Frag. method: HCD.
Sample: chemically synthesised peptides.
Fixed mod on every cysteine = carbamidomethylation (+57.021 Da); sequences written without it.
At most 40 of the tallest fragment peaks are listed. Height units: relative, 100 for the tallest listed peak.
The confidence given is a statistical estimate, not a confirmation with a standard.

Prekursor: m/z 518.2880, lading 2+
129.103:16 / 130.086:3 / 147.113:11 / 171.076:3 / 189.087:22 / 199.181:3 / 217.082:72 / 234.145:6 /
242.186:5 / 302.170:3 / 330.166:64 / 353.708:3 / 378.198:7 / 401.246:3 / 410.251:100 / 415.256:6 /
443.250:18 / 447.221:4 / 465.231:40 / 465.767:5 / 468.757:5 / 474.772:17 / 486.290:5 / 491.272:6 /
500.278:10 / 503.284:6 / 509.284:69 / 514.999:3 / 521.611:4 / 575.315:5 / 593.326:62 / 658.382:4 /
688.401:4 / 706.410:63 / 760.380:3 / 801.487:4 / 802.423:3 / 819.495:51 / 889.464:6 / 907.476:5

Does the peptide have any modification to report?
No.

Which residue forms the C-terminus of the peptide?
Lysine, K.

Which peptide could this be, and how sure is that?
SELLKSGSSK, secure, 99%

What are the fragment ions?
y1-H2O 129.103, y1-NH3 130.086, y1 147.113, a2 189.087, b2 217.082, y2 234.145, int(LK) 242.186, a3 302.170, b3 330.166, y7^2 353.708, y4 378.198, y8-H2O^2 401.246, y8^2 410.251, a4 415.256, b4 443.250, y5-H2O 447.221, y5 465.231, y9-H2O^2 465.767, y9^2 474.772, parent-H2O^2 509.284, y6-H2O 575.315, y6 593.326, b6 658.382, y7-H2O 688.401, y7 706.410, y8-H2O 801.487, y8 819.495, b9 889.464